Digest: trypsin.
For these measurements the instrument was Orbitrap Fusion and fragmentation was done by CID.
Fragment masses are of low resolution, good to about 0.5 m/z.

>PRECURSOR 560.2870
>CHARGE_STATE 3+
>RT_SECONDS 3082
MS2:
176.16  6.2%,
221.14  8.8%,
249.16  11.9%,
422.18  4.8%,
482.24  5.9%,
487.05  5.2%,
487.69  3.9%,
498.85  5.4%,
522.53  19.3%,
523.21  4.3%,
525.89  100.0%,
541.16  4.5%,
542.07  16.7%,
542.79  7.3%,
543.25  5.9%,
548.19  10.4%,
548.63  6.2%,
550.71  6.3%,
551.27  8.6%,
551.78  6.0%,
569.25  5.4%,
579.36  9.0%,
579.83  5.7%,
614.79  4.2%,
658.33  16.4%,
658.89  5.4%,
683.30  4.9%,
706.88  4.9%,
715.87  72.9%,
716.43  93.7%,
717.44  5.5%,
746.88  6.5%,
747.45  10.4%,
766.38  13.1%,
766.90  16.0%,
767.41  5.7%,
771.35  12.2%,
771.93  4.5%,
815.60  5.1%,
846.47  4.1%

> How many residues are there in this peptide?
16 residues long.

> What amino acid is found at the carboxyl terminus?
That is lysine (K).

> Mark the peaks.
m/z 221.14: a2
m/z 249.16: b2
m/z 522.53: y10++ or b5
m/z 551.27: y5-H2O
m/z 569.25: y5
m/z 579.36: y11++
m/z 614.79: y12++
m/z 658.33: y13++
m/z 715.87: y14++
m/z 716.43: y6
m/z 717.44: y6 M+1
m/z 766.38: y15++
m/z 815.60: y7
m/z 846.47: b9-H2O

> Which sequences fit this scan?
FTDSALASAVFSPTHK
ID confidence: 99%

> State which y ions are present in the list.
y5, y6, y7, y11, y12, y13, y14 and y15.